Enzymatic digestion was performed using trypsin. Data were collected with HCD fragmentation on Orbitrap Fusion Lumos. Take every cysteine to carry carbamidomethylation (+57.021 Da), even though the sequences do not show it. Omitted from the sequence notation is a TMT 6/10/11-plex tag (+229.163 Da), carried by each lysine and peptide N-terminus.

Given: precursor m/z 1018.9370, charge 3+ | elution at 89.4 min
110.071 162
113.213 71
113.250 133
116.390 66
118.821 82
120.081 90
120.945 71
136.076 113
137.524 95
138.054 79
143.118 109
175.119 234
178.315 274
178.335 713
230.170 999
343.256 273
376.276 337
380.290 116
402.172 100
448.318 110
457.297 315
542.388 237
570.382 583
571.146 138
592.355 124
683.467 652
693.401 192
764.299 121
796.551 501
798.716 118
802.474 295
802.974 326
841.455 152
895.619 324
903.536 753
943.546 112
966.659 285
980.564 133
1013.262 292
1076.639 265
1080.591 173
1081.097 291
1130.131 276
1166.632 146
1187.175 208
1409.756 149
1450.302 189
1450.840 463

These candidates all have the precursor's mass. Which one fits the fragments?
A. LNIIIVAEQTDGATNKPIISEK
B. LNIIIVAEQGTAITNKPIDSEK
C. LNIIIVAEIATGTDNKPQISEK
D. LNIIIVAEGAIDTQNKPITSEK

Option D.

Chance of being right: 0.99
Labelled peaks:
| m/z | ion |
|---|---|
| 230.170 | whole tag |
| 903.536 | y6 |
| 683.467 | b4 |
| 570.382 | b3 |
| 796.551 | b5 |
| 376.276 | y1 |
| 802.974 | y10++ M+1 |
| 895.619 | b6 |
| 457.297 | b2 |
| 802.474 | y10++ |
| 1013.262 | prec-NH3+++ |
| 1081.097 | y16++ M+1 |
| 966.659 | b7 |
| 1130.131 | y17++ |
| 343.256 | b1 |
| 1076.639 | b16++ |
| 542.388 | a3 |
| 693.401 | y4 |
| 1080.591 | y16++ |
| 980.564 | y14++ |
| 592.355 | y3 |
| 943.546 | y13-NH3++ |